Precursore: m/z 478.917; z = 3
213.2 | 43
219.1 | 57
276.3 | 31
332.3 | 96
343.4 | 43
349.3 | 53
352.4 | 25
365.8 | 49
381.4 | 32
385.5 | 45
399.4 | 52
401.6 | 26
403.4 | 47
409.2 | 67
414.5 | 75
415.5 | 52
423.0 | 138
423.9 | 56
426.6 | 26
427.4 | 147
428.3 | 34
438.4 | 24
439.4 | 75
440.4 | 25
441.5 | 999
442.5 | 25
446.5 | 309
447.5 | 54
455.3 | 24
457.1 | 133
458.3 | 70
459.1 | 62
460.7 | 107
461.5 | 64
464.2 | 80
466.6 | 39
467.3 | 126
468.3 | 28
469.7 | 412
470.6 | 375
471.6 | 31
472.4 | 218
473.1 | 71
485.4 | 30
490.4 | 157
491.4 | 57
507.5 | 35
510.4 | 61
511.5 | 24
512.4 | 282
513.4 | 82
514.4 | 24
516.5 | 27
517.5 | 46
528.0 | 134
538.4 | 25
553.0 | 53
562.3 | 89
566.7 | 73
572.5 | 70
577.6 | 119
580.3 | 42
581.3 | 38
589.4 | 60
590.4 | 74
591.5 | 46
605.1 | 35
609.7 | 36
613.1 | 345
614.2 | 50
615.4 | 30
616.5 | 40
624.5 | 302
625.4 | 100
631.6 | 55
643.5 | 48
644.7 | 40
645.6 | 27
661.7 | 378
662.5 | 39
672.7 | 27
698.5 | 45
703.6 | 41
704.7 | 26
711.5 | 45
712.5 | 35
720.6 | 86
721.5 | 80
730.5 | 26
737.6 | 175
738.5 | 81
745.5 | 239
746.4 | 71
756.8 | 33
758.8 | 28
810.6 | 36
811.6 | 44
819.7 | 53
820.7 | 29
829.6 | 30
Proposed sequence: IPAVGGQGGDHDIAK [98%]
Cleavages seen: 5 of 14
Residues the ladder does not order: G5-H11, D12-K15
Peak labels:
441.5	y14+++
661.7	y14++
613.1	y13++
446.5	y4
490.4	y10-H2O++
528.0	y11++
467.3	a6
577.6	y12++
447.5	y4 iso1

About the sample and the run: The biological source of the sample is Selaginella moellendorffii. Conditions of this sample: run type: fraction series; material: green tissue; extract: native protein extract, size exclusion chromatography; fraction: SEC fraction 20. The digest was prepared with trypsin. Spectrometer: Orbitrap Fusion Lumos. MS2 resolution: low (0.5 m/z tolerance).